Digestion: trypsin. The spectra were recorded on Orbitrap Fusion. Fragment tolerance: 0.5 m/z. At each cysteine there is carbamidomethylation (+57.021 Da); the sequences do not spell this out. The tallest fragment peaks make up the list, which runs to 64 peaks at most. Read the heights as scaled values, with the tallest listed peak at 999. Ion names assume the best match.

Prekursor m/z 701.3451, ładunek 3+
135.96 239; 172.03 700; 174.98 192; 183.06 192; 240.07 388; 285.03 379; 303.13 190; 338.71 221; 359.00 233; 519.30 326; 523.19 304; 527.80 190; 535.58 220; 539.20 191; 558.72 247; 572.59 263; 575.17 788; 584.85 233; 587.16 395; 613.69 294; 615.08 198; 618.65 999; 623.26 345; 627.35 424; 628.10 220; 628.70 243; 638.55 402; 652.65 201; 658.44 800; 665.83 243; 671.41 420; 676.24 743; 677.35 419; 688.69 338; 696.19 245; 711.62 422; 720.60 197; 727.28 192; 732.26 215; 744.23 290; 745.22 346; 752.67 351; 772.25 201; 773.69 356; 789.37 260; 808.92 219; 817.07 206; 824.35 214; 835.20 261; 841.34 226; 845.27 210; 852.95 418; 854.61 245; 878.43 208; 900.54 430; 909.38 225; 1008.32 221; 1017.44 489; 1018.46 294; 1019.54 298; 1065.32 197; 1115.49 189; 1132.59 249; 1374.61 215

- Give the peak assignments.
  * 174.98 = y1
* 303.13 = y2
* 575.17 = y5
* 676.24 = y6
* 338.71 = y6²⁺
* 789.37 = y7
* 1017.44 = y9
* 1132.59 = y10
* 623.26 = y11²⁺
* 1374.61 = y12
* 745.22 = y13²⁺
* 773.69 = y14²⁺
* 824.35 = y15²⁺
* 909.38 = y17²⁺
* 172.03 = b2
* 285.03 = b3
* 900.54 = b18²⁺
* 772.25 = y7-NH3
* 539.20 = b6-H2O
* 677.35 = y6 iso1
* 1018.46 = y9 iso1

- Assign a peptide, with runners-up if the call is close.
  1. GNINGTGNELDNNITGNTKR (0.99)

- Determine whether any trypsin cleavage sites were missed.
  The sequence shows 1: after K19.